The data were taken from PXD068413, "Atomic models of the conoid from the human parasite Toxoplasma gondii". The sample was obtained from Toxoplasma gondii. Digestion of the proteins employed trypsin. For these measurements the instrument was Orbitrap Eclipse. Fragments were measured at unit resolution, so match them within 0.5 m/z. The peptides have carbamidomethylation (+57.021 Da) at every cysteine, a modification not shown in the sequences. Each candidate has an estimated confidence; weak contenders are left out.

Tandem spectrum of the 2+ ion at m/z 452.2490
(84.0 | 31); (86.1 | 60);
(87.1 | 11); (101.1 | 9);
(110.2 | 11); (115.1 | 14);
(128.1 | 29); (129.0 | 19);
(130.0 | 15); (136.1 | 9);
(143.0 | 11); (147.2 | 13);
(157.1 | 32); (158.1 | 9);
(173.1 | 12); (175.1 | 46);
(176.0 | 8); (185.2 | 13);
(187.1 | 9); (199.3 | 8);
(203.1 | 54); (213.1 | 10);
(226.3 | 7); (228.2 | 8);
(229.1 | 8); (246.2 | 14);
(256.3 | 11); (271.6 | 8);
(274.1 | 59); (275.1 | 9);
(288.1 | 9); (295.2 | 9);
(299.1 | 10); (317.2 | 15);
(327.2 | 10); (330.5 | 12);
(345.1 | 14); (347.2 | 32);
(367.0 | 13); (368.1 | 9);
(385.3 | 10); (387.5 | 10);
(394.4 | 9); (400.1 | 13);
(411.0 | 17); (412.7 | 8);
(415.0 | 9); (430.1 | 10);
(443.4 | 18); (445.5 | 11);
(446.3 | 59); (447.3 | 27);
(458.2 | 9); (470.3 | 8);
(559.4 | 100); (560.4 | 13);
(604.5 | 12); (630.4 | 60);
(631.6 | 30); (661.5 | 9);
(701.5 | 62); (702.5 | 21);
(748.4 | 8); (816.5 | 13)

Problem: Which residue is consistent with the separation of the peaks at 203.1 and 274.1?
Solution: For a gap of 71.0, the match is alanine (A), with residue mass 71.0.

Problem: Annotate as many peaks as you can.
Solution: 246.2 = y2, 347.2 = y3, 446.3 = y4, 559.4 = y5, 630.4 = y6, 701.5 = y7, 816.5 = y8, 203.1 = b2, 274.1 = b3, 458.2 = b5, 157.1 = y1-H2O, 228.2 = y2-H2O, 229.1 = y2-NH3, 327.2 = b4-H2O, 175.1 = a2 or y1, 443.4 = prec-H2O^2, 86.1 = imm(L/I), 560.4 = y5 isotope, 631.6 = y6 isotope, 702.5 = y7 isotope

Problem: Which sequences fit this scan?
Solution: SDAALVTAR
Assignment confidence: 99%

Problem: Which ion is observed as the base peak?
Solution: m/z: 559.4 | Ion: y5 | Description: the last 5 residues (LVTAR), charge 1+